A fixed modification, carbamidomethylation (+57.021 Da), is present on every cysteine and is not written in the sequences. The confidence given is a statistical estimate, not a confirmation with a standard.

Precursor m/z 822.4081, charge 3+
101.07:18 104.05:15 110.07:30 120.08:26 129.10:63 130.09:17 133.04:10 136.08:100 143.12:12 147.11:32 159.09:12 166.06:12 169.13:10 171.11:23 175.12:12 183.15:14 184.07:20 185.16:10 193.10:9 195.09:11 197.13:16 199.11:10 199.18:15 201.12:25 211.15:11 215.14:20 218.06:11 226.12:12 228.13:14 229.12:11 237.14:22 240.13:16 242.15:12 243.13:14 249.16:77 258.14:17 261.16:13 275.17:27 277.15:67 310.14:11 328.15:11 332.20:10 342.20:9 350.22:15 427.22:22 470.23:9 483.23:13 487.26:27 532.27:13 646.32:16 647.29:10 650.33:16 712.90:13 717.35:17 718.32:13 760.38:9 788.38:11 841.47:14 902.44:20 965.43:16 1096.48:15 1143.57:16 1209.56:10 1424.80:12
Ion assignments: 129.10 = y(1)-H2O; 147.11 = y(1); 110.07 = Imm-H; 902.44 = y(9); 717.35 = y(7); 130.09 = y(1)-NH3; 965.43 = b(9); 646.32 = y(6); 650.33 = b(6); 1143.57 = y(12); 104.05 = Imm-M; 1096.48 = b(10); 261.16 = y(2); 532.27 = y(5); 483.23 = b(9)^2; 242.15 = int IGA; 788.38 = y(8); 195.09 = b(2); 1209.56 = b(11); 332.20 = y(3)
Assignment: GHLDNISNNMLIGAINAANGE[Methyl]ANK [85%]; other [15%]
Chemical formula: C102H169N33O36S; Monoisotopic mass: 2464.2129 Da; Mass error: -4.2 ppm; Matched intensity: 30%; Bonds covered: 14 of 23; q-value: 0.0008; Species: Neurospora crassa; Measured neutral mass: 2464.202 Da

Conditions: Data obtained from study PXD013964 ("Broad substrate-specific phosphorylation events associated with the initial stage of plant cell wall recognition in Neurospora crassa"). The sample under study is from Neurospora crassa. Conditions of this sample: strain: FGSC 2489; genotype: wild type; medium: Vogel's salts, pre-grown on 2% sucrose; treatment: cellobiose; dose: 0.5%; time: 2 minute. Digested with trypsin. The measurements were made on Q Exactive.